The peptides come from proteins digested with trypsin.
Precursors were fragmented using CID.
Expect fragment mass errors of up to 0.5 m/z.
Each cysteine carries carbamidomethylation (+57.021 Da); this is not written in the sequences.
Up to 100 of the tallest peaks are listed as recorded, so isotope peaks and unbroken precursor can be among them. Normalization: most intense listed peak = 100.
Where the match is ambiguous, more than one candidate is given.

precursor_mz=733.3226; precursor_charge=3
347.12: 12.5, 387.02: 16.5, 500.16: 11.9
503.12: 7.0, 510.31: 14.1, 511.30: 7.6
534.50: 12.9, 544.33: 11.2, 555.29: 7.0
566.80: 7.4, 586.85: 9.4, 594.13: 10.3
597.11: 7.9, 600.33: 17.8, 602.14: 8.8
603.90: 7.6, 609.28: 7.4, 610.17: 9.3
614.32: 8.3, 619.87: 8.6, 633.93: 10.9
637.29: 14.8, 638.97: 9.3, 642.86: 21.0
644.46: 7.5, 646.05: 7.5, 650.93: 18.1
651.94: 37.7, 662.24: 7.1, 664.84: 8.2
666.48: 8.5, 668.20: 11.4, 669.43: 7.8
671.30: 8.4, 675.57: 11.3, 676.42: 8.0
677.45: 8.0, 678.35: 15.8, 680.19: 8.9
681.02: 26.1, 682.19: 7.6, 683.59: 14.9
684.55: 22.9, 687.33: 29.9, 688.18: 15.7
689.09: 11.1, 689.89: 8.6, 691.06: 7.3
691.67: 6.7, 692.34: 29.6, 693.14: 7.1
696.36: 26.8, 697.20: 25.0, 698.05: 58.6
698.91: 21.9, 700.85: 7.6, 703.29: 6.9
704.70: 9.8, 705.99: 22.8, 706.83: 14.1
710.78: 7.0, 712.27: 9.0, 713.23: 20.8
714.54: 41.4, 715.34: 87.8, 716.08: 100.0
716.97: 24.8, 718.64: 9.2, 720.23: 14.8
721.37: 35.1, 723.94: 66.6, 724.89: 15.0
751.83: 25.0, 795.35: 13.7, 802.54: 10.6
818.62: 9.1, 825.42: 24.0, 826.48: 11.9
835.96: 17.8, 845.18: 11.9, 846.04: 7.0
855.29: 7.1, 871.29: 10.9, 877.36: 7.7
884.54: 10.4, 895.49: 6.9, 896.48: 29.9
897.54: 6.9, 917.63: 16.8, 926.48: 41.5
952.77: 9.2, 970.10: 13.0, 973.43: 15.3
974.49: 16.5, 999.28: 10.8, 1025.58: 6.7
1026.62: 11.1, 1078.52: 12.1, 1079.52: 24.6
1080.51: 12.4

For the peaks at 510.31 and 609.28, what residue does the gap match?
Spacing 98.97 -> valine (V), residue mass 99.07.

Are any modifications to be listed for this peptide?
No reportable modification.

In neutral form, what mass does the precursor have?
From (m/z − 1.00728) × 3 we get 2196.946 Da.

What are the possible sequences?
VHCAESGEESSEAESVYSLK
Reliability: confident
Competing matches: nothing close

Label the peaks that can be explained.
926.48: b17++; 651.94: b12++; 687.33: b13++; 896.48: y8; 696.36: y6; 751.83: b14++; 825.42: y7; 600.33: y11++; 678.35: y6-H2O or b13-H2O++; 510.31: y4; 795.35: b15++; 970.10: b18++; 347.12: y3; 845.18: b16++; 826.48: y7 isotope; 1026.62: b19++; 999.28: b9; 664.84: y12++; 597.11: b5; 609.28: y5; 897.54: y8 isotope; 1025.58: y9

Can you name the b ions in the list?
b5, b9, b12, b13, b14, b15, b16, b17, b18 and b19.

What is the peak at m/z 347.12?
m/z 347.12 is y3: the last 3 residues (SLK), charge 1+.

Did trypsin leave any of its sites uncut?
None present.

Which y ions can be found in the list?
y3, y4, y5, y6, y7, y8, y9, y11 and y12.